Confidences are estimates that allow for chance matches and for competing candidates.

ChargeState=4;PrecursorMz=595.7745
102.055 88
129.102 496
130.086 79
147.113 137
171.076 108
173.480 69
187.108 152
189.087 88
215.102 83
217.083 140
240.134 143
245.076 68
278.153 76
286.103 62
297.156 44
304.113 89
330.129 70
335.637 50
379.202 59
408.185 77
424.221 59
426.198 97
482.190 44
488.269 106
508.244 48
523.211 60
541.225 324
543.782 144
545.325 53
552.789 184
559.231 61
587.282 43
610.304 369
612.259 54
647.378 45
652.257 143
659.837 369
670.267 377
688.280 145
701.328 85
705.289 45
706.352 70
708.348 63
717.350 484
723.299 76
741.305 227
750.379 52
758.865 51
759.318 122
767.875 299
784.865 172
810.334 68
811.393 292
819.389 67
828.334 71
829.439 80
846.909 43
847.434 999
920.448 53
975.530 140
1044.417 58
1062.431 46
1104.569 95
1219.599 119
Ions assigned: {"847.434": "y6+", "129.102": "y1-H2O+", "717.350": "y11++", "670.267": "b6-H2O+", "659.837": "y10++", "610.304": "y9++", "541.225": "b5-H2O+", "767.875": "y12++", "811.393": "y13++", "741.305": "b7-H2O+", "552.789": "y8++", "187.108": "internal-DV-CO", "688.280": "b6+", "543.782": "y8-H2O++", "975.530": "y7+", "217.083": "internal-TD", "147.113": "y1+", "759.318": "b7+", "1219.599": "y9+", "171.076": "internal-ST-H2O", "488.269": "y7++", "426.198": "b4-H2O+", "1104.569": "y8+", "304.113": "internal-STD", "189.087": "internal-ST", "102.055": "a1+", "701.328": "internal-PK(gg)ETM", "215.102": "internal-DV", "130.086": "y1-NH3+", "278.153": "y2+", "828.334": "b8-H2O+", "330.129": "internal-DVD", "245.076": "internal-ED", "708.348": "y11-H2O++", "286.103": "internal-STD-H2O", "559.231": "b5+", "379.202": "y3+", "424.221": "y6++", "1044.417": "b10-H2O+", "750.379": "y5+", "758.865": "y12-H2O++", "335.637": "b6-H2O++", "508.244": "y4+", "1062.431": "b10+", "297.156": "b3-H2O+", "846.909": "y14++"}
Best hit: EGKEDEASTDVDEKPK(gg)ETMK
Confidence: confident, 99%
Formula: C96H158N26O42S
Matched intensity: 84%
Cleavages seen: 15 of 19
Precursor neutral mass: 2379.069 Da
Stretches of unproven order: E1-D5

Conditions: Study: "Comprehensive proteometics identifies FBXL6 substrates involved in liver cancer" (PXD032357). The sample was sourced from Mus musculus. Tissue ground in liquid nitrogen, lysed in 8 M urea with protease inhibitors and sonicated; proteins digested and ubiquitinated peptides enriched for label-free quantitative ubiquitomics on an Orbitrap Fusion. The peptides result from digestion with trypsin. Precursors were fragmented using HCD; instrument: Orbitrap Fusion.